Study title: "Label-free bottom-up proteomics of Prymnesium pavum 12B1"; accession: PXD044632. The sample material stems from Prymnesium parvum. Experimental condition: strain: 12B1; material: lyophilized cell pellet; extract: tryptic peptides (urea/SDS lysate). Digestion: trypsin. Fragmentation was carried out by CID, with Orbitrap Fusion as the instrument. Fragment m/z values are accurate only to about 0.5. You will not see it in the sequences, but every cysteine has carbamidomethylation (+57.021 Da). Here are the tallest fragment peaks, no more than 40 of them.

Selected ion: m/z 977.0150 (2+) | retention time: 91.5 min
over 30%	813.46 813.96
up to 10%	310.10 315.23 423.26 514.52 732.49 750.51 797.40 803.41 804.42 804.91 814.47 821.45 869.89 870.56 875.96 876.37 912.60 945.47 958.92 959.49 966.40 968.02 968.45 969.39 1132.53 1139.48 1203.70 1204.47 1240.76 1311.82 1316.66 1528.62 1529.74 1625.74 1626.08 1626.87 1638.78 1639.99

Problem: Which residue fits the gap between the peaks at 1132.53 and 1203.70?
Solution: The distance between the peaks is 71.17, which fits the residue mass of alanine (A), 71.04.

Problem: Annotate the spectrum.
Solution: 315.23: y3, 732.49: b7-H2O, 750.51: b7, 797.40: y9, 803.41: b8-H2O, 813.46: y17(2+), 821.45: b8, 869.89: y18(2+), 968.02: p-H2O(2+), 969.39: y11, 1132.53: y12, 1203.70: y13, 1316.66: y14, 1528.62: y16, 1529.74: y16 isotope, 1625.74: y17, 1638.78: b17

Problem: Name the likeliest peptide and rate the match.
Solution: LTIPPDLAYGDGGTGPIPAK (confidence 0.99)

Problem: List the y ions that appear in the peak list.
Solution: y3, y9, y11, y12, y13, y14, y16, y17 and y18.

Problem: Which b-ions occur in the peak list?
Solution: b7, b8 and b17.

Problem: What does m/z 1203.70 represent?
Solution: The ion y13 accounts for m/z 1203.70: the last 13 residues (AYGDGGTGPIPAK), charge 1+.